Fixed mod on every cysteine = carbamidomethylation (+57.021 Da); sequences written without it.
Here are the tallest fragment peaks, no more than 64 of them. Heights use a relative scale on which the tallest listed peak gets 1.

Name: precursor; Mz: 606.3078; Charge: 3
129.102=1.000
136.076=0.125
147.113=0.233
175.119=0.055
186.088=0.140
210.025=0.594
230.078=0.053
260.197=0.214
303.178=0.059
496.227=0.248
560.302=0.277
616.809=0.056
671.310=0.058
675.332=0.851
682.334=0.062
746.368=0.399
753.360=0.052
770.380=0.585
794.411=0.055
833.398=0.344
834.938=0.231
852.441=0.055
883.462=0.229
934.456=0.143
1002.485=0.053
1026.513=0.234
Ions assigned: 129.10 = y1-H2O, 147.11 = y1, 186.09 = int. GQ, 230.08 = b2, 260.20 = y2, 560.30 = y5, 671.31 = b6, 675.33 = y6, 746.37 = y7, 753.36 = b7-NH3, 770.38 = b7, 794.41 = y15²⁺, 833.40 = y8, 883.46 = b8, 934.46 = y9
Likeliest peptide: NDN[Deamidated]GRLVLTSADGQDIK 0.95
Modifications: deamidation on N3; Elemental formula: C74H125N23O30; Monoisotopic mass: 1815.8963 Da; Error: +2.9 ppm; Backbone bonds with an ion: 10 of 16; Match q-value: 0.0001; Protein: Flagellin (HX798_18740, A0A7Y7ZEA8); Species: Pseudomonas putida; Measured neutral mass: 1815.902 Da; Residues whose order the peaks leave open: N1-D2, N3-L6, G13-D15

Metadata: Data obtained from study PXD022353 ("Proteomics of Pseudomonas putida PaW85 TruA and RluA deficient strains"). The sample analysed here came from Pseudomonas putida KT2440. Sample details: strain: PaW85 (KT2440 isogenic); material: whole cells; genotype: wild type; medium: M9 glucose + casamino acids; time: mid-log phase. The protease here was trypsin. Which instrument? LTQ Orbitrap XL.